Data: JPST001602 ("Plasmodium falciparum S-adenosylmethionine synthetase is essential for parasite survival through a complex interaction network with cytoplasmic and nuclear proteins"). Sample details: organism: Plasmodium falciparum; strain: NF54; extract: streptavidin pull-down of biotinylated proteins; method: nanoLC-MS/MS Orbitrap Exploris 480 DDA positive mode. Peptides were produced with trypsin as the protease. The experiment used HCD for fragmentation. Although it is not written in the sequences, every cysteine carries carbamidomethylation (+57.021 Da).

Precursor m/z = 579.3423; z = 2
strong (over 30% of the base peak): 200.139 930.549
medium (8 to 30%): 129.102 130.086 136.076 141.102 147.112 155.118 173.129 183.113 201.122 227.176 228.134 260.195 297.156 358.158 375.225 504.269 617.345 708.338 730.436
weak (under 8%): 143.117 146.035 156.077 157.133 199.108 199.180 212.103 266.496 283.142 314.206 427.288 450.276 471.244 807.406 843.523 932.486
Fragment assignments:
m/z 147.11: y1 +K
m/z 260.20: y2 +L
m/z 375.23: y3 +D
m/z 504.27: y4 +E
m/z 617.35: y5 +L
m/z 730.44: y6 +I
m/z 843.52: y7 +L
m/z 930.55: y8 +S
m/z 228.13: b2 +NI
m/z 129.10: y1-H2O
m/z 130.09: y1-NH3
m/z 297.16: b3-H2O
m/z 200.14: a2
m/z 173.13: internal IS-CO
m/z 183.11: internal IS-H2O
m/z 199.18: internal LI-CO
m/z 201.12: internal IS
m/z 227.18: internal LI
m/z 314.21: internal ISL
m/z 358.16: internal LED
m/z 427.29: internal ISLI
m/z 471.24: internal ILED
Best match: NISLILEDLK
Certainty: very strong, 99%
Mods: none
Calculated mass: 1156.6703 Da
Mass error: -0.3 ppm
Explained intensity: 78%
Cleavages seen: 8 of 9
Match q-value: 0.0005
Measured neutral mass: 1156.670 Da
Residues the ladder does not order: N1-I2